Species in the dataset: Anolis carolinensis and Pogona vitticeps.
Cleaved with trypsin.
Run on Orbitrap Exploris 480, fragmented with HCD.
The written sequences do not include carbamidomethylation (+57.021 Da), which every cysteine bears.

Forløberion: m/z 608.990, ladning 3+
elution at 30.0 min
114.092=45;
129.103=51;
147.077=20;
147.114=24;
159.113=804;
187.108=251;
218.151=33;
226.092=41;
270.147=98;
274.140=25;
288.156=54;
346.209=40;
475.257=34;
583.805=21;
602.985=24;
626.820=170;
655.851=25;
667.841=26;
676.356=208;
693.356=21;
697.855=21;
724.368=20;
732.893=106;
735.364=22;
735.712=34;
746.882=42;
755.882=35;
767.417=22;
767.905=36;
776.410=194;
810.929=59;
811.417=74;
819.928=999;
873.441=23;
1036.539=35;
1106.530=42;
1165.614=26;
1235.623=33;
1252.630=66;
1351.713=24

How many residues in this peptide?
The peptide is 16 residues long.

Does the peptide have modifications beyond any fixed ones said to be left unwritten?
No, none to report.

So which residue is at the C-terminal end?
K (lysine).

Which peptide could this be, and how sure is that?
SVSSLVSENRYKEQAK (prob. 99%)

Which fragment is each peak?
129.103 is y1-H2O+, 147.114 is y1+, 159.113 is a2+, 187.108 is b2+, 218.151 is y2+, 270.147 is internal SSL-H2O, 274.140 is b3+, 288.156 is internal SSL, 346.209 is y3+, 475.257 is y4+, 602.985 is p-H2O+++, 626.820 is y10++, 667.841 is y11-NH3++, 676.356 is y11++, 724.368 is y12-NH3++, 732.893 is y12++, 767.417 is y13-H2O++, 767.905 is y13-NH3++, 776.410 is y13++, 810.929 is y14-H2O++, 811.417 is y14-NH3++, 819.928 is y14++, 1036.539 is y8+, 1165.614 is y9+, 1235.623 is y10-NH3+, 1252.630 is y10+, 1351.713 is y11+

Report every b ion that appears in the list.
b2 and b3.